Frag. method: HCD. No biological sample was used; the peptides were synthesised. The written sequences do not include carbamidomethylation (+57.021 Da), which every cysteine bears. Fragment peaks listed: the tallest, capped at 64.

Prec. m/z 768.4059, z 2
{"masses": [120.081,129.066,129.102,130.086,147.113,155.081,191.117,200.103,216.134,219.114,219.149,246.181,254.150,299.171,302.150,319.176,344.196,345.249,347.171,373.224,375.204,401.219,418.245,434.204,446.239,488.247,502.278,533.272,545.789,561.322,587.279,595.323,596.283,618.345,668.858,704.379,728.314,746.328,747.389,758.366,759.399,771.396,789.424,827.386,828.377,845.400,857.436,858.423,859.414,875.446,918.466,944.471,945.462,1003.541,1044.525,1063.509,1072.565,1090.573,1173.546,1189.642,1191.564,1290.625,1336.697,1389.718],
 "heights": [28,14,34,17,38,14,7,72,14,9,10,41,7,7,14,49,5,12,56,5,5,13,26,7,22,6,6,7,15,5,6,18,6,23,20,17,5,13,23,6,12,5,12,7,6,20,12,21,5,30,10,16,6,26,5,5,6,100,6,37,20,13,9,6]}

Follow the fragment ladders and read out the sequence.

The precursor appears at m/z 768.4059 with charge 2+; its neutral mass is 1534.797 Da.

Here is the y series, read from the C-terminus and starting from water plus a proton (19.018):
y1 147.113: +128.095 = K
y2 246.181: +99.068 = V
y3 345.249: +99.068 = V
y5 561.322: +216.073 = a gap that may be D + T, or E + S (this step gives no order)
y6 618.345: +57.023 = G
y7 747.389: +129.044 = E
y8 875.446: +128.057 = Q
y9 1003.541: +128.095 = K
y10 1090.573: +87.032 = S
y11 1189.642: +99.069 = V
y12 1336.697: +147.055 = F
How far from the last y ion to MH+? 199.11 = a gap that may be A + Q (this step gives no order)

Reading from the N-terminal end, the b series starts at a proton (1.007):
b ion 129.066: +128.059 = a gap that may be Q, or A + G (this step gives no order)
b ion 200.103: +71.037 = A
b ion 347.171: +147.068 = F
b ion 446.239: +99.068 = V
b ion 533.272: +87.033 = S
b ion 789.424: +256.152 = a gap that may be K + Q (this step gives no order)
b ion 918.466: +129.042 = E
b ion 1191.564: +273.098 = a gap that may be C(+57.02) + L/I, or S + W (this step gives no order)
b ion 1290.625: +99.061 = V
The gap from the last b ion to the whole peptide (MH+, less water) is 227.17, which corresponds to a gap that may be K + V (this step gives no order)

Putting the steps together: (128.059 Da)AFVSKQEG(216.073 Da)VVK. This is not a full sequence.

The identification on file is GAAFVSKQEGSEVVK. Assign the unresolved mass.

128.059: GA, 128.059 by calculation
216.073: SE, 216.075 by calculation
Its calculated mass is 1534.799 Da, and the precursor gives 1534.797.

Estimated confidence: 99%
Fragment assignments:
- y10, 1090.57
- b3, 200.10
- b4, 347.17
- a4, 319.18
- y2, 246.18
- y1, 147.11
- y11, 1189.64
- y1-H2O, 129.10
- y8, 875.45
- imm(F), 120.08
- a5, 418.25
- y9, 1003.54
- y7, 747.39
- y6, 618.35
- b5, 446.24
- y8-NH3, 858.42
- b12, 1191.56
- y12++, 668.86
- y11++, 595.32
- y1-NH3, 130.09
- y13++, 704.38
- y10++, 545.79
- b2, 129.07
- internal-SK, 216.13
- b13, 1290.63
- y3, 345.25
- y8-H2O, 857.44
- prec-H2O++, 759.40
- b8, 789.42
- b9, 918.47
- internal-AF, 219.11
- y12, 1336.70
- internal-AF-CO, 191.12
- b6, 533.27
- b12++, 596.28
- y10-H2O, 1072.57
- y9++, 502.28
- b12-H2O++, 587.28
- b12-H2O, 1173.55
- b10++, 488.25
- y5, 561.32